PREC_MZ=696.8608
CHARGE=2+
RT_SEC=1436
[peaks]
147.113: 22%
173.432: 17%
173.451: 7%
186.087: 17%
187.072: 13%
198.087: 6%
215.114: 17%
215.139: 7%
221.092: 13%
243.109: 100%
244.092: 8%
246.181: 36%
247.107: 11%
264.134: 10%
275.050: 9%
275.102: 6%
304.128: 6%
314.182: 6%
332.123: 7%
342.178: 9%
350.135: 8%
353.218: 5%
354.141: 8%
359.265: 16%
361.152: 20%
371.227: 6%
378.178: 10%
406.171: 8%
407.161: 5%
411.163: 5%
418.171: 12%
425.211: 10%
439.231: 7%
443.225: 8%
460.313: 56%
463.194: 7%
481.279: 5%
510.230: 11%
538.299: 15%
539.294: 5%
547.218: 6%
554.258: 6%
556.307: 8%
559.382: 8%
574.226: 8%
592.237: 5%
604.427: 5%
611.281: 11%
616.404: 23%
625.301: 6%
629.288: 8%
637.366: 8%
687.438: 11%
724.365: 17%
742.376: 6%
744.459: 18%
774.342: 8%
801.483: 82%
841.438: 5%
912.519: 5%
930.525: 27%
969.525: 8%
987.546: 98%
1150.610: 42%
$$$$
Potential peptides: {"GGQYGEGGAGVTIVK": "99%"}
Monoisotopic mass: 1391.7045 Da | Share of listed intensity explained: 69% | Bond coverage: 12 of 14 | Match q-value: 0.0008 | From protein: Endonuclease MutS2 (mutS2, Q189Q3) | Taxon: Clostridioides difficile | Observed mass: 1391.707 Da
Peak labels:
y1: 147.113
y2: 246.181
y3: 359.265
y4: 460.313
y5: 559.382
y6: 616.404
y7: 687.438
y8: 744.459
y9: 801.483
y10: 930.525
y11: 987.546
y12: 1150.610
b3: 243.109
b4: 406.171
b5: 463.194
b6: 592.237
y10-H2O: 912.519
b6-H2O: 574.226
a3: 215.114
a4: 378.178
int(GQ): 186.087
int(GE): 187.072
int(TI): 215.139
int(YG): 221.092
int(GEG): 244.092
int(YGE-H2O): 332.123
int(YGE): 350.135
int(GVTI): 371.227

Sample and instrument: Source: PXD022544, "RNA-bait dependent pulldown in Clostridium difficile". Taxonomy: Clostridioides difficile 630. Conditions of this sample: strain: 630; material: cell lysate; extract: RNA-bait pull-down eluate (streptavidin beads). Digestion of the proteins employed trypsin. MS2 spectra: HCD, acquired on Orbitrap Fusion.